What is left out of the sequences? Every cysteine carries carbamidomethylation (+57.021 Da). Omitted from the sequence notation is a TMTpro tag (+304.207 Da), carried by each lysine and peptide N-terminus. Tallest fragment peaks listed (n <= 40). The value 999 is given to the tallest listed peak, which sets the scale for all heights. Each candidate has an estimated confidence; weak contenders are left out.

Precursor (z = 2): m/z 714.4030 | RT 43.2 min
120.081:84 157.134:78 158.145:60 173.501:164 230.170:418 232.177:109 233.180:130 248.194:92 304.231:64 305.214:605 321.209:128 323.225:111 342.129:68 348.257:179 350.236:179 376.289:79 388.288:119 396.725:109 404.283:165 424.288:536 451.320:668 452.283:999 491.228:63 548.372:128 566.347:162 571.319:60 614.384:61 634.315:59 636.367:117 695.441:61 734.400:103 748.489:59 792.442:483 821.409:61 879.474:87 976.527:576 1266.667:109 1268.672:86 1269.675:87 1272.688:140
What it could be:
1) FPSPEDK 98%
Modified residues: only the fixed ones; Theoretical neutral mass: 1426.7953 Da; Intensity explained: 59%; Bonds covered: 5 of 6; Measured neutral mass: 1426.791 Da; Order not shown by the fragments: P4-E5
Labelled peaks: 452.283 is b1, 451.320 is y1, 305.214 is whole tag, 976.527 is y6, 424.288 is a1, 792.442 is y4, 566.347 is y2, 636.367 is b3, 396.725 is y4²⁺, 879.474 is y5, 120.081 is Imm-F, 342.129 is int(PED)

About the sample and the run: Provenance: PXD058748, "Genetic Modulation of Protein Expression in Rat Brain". Source organism: Rattus norvegicus. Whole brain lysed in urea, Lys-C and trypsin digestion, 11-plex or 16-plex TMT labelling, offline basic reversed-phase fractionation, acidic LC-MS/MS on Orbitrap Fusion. Conditions of this sample: material: whole brain. enzyme=trypsin. Acquisition details: instrument Orbitrap Fusion, fragmentation HCD.